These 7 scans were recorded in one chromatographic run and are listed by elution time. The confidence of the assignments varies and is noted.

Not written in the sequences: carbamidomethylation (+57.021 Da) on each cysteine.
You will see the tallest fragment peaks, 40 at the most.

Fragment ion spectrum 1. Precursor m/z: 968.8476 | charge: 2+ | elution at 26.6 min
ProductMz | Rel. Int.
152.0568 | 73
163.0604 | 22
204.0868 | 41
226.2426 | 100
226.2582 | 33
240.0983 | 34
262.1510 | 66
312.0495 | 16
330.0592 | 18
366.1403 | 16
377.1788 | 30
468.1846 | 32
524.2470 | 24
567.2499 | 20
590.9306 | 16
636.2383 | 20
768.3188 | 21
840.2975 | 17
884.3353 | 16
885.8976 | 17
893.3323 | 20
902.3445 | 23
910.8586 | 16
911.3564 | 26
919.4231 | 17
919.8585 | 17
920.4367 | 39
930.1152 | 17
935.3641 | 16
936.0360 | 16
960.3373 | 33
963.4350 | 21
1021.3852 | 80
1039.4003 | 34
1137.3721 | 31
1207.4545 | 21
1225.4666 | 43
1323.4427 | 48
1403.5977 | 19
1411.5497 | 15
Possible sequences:
1) EQGNGQGES(ph)SDDEFDSR	55%
2) EQGNGQGESS(ph)DDEFDSR	35%
Fragment ions for the first candidate:
- b2-H2O, 240.0983
- y2, 262.1510
- y3, 377.1788
- b5-H2O, 468.1846
- y4, 524.2470
- y6, 768.3188
- y15++, 840.2975
- precursor-H3PO4++, 919.8585
- precursor-NH3++, 960.3373
- y9-H3PO4, 1039.4003
- y9, 1137.3721
- y11-H3PO4, 1225.4666
- y11, 1323.4427

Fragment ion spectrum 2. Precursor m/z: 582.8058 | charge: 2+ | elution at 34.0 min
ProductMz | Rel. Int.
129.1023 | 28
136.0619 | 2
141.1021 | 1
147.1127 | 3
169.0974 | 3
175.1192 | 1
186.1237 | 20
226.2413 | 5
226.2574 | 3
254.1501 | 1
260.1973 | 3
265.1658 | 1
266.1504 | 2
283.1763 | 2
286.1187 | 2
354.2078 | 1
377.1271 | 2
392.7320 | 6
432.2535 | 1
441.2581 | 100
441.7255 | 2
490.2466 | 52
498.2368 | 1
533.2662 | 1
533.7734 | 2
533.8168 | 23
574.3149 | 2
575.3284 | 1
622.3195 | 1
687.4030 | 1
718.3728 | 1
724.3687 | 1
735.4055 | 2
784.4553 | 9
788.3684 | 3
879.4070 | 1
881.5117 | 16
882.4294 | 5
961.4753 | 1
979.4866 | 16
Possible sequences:
1) GKPPLSSAS(ph)LK	75%
2) GKPPLS(ph)SASLK	15%
3) GKPPLSS(ph)ASLK	10%
Fragment ions for the first candidate:
- y1-H2O, 129.1023
- y1, 147.1127
- b2-NH3, 169.0974
- b2, 186.1237
- y2, 260.1973
- b3-H2O, 265.1658
- b3-NH3, 266.1504
- b3, 283.1763
- y8-H3PO4++, 392.7320
- y9-H3PO4++, 441.2581
- y9++, 490.2466
- y4, 498.2368
- precursor-H3PO4++, 533.8168
- y6-H3PO4, 574.3149
- y7-H3PO4, 687.4030
- y8-H3PO4, 784.4553
- y9-H3PO4, 881.5117
- y8, 882.4294
- y9-H2O, 961.4753
- y9, 979.4866

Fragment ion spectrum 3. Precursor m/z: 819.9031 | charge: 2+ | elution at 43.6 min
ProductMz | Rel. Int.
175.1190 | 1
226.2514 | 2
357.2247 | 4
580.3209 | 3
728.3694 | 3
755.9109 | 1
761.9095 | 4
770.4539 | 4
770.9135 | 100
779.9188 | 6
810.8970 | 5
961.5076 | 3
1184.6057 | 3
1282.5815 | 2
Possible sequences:
1) LSRPGS(ph)GSVSGLASQR	55%
2) anything else	45%
Fragment ions:
- y1, 175.1190
- b3, 357.2247
- b6-H3PO4, 580.3209
- precursor-H3PO4++, 770.9135
- precursor-H2O++, 810.8970
- y10, 961.5076
- y13-H3PO4, 1184.6057
- y13, 1282.5815

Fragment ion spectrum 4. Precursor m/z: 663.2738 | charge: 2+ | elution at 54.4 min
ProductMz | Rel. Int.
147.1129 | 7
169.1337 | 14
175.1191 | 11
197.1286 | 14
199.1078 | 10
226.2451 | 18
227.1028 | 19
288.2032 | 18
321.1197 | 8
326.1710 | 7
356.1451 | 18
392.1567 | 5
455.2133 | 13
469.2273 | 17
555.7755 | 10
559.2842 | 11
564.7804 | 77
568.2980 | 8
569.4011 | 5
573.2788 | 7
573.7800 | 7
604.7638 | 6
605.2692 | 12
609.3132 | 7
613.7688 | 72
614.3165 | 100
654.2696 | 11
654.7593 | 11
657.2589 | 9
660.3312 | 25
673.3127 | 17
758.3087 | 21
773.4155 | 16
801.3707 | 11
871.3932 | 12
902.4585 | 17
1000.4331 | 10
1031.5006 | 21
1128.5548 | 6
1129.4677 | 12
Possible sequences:
1) QASS(ph)AQGFFM(ox)R	65%
2) QAS(ph)SAQGFFM(ox)R	25%
Fragment ions for the first candidate:
- y1, 175.1191
- y3, 469.2273
- y5-CH4SO, 609.3132
- precursor-H2O++, 654.2696
- precursor-NH3++, 654.7593
- y5, 673.3127
- y6, 801.3707

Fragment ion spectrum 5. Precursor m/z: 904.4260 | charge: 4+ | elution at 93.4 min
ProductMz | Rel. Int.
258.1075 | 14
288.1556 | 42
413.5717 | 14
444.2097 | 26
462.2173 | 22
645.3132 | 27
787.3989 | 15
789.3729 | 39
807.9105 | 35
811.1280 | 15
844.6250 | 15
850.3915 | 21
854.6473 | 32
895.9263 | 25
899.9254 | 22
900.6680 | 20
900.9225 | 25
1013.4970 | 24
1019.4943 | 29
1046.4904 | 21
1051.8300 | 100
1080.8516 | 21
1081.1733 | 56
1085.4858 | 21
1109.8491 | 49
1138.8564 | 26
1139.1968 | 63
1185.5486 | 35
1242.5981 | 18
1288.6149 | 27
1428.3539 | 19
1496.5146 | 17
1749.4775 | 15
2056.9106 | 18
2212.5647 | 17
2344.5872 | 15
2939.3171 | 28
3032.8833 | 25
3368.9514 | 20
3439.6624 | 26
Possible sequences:
1) SLSSSPDNGSSLLSLDSVSS(ph)PTKPHGTDVTFASEK	45%
2) SLSSSPDNGSSLLSLDS(ph)VSSPTKPHGTDVTFASEK	20%
3) SLSSSPDNGSSLLSLDSVS(ph)SPTKPHGTDVTFASEK	20%
Fragment ions for the first candidate:
- b3, 288.1556
- b5-H2O, 444.2097
- b5, 462.2173
- y15++, 807.9105
- precursor-H2O++++, 899.9254
- y30+++, 1051.8300
- y31+++, 1080.8516
- y20++, 1085.4858
- y32+++, 1109.8491
- y33+++, 1138.8564
- y33+++ 13C, 1139.1968
- y22++, 1185.5486
- y12, 1288.6149

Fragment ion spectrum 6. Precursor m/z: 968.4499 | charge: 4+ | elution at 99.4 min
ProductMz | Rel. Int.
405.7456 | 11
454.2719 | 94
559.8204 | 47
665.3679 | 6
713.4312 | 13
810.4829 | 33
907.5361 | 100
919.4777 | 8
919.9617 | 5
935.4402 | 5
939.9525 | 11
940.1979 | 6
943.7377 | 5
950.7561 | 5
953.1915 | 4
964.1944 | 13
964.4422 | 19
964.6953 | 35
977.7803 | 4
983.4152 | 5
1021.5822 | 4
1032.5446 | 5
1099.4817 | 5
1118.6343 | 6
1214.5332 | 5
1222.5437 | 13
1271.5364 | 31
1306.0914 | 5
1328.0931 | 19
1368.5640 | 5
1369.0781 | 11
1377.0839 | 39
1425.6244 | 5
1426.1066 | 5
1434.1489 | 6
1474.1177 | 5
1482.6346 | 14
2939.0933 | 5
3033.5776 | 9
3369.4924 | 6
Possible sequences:
1) SINFHLYNS(ph)PSPESEIHYSGSDPNPNPPPSLLQR	40%
2) SINFHLYNSPS(ph)PESEIHYSGSDPNPNPPPSLLQR	10%
3) anything else	50%
Fragment ions for the first candidate:
- y7++, 405.7456
- y8++, 454.2719
- y10++, 559.8204
- y12++, 665.3679
- y6, 713.4312
- y7, 810.4829
- y8, 907.5361
- y17++, 919.9617
- precursor-NH3++++, 964.1944
- precursor-NH3++++ 13C, 964.4422
- precursor-NH3++++ 13C2, 964.6953
- y9, 1021.5822
- y10, 1118.6343
- b22-H3PO4++, 1222.5437
- b22++, 1271.5364
- b24-H3PO4++, 1328.0931
- b24-NH3++, 1368.5640
- b24++, 1377.0839
- b26-NH3++, 1474.1177
- b26++, 1482.6346

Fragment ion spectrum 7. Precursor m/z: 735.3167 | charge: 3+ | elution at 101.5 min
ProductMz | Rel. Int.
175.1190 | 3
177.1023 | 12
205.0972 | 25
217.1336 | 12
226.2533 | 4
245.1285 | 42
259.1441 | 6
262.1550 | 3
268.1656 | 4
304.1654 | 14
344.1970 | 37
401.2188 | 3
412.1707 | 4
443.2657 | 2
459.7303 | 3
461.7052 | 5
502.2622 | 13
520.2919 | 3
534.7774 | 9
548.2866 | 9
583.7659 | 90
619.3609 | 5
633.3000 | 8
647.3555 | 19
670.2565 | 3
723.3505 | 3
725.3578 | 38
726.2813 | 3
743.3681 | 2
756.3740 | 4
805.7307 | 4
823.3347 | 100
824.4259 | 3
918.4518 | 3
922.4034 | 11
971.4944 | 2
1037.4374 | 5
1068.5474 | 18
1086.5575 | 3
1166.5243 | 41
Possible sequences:
1) SM(ox)PPSNLEDLFSAEGSSS(ph)PR	20%
2) SM(ox)PPSNLEDLFSAEGSS(ph)SPR	10%
3) SM(ox)PPSNLEDLFSAEGS(ph)SSPR	10%
4) anything else	60%
Fragment ions for the first candidate:
- y1, 175.1190
- y6, 670.2565

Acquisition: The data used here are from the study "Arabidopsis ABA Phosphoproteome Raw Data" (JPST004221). Species sampled: Arabidopsis thaliana. Experimental condition: strain: Col-0; genotype: wild type; material: shoot; treatment: abscisic acid (ABA); dose: 50 µM; time: 90 min; extract: phosphopeptide enrichment (HAMMOC). The enzyme used for digestion was trypsin. Setup: Q Exactive, HCD.